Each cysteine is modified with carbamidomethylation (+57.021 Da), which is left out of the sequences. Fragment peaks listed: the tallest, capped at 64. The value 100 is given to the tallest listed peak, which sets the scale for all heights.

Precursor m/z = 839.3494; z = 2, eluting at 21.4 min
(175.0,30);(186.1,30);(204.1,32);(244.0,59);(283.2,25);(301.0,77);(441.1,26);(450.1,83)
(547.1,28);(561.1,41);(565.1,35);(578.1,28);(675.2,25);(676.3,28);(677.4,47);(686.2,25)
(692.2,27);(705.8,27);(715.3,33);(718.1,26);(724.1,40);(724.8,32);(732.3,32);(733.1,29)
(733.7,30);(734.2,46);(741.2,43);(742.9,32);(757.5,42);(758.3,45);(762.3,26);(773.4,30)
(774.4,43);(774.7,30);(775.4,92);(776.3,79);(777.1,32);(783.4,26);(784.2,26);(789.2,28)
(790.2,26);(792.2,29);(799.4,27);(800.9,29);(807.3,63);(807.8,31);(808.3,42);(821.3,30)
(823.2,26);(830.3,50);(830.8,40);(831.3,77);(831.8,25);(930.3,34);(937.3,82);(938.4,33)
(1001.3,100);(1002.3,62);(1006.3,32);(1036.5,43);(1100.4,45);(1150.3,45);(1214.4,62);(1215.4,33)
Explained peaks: 175.0 is y1 | 244.0 is b2 | 283.2 is b3-H2O | 301.0 is b3 | 450.1 is y4 | 547.1 is y5-H2O | 561.1 is b5-NH3 | 565.1 is y5 | 578.1 is b5 | 677.4 is b6 | 783.4 is y7 | 830.3 is p-H2O++ | 1001.3 is y9 | 1002.3 is y9 M+1 | 1100.4 is y10 | 1214.4 is y11 | 1215.4 is y11 M+1
Best match: DQGYNVSMM[+15.9949]ADSTSR (good, 90%); DQGYNVSM[+15.9949]MADSTSR (speculative, 10%)
Modifications: oxidation on M9; Molecular formula: C65H104N20O28S2; Calculated mass: 1676.6770 Da; Mass error: +4.3 ppm; Explained intensity: 32%; Backbone bonds with an ion: 9 of 14

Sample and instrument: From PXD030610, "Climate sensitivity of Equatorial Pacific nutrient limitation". Sample conditions: organism: marine plankton community; material: filtered near-surface seawater particles. Digestion of the proteins employed trypsin. The mass spectrometer used for acquisition was Orbitrap Fusion. The fragment scans are low resolution (about ±0.5 m/z).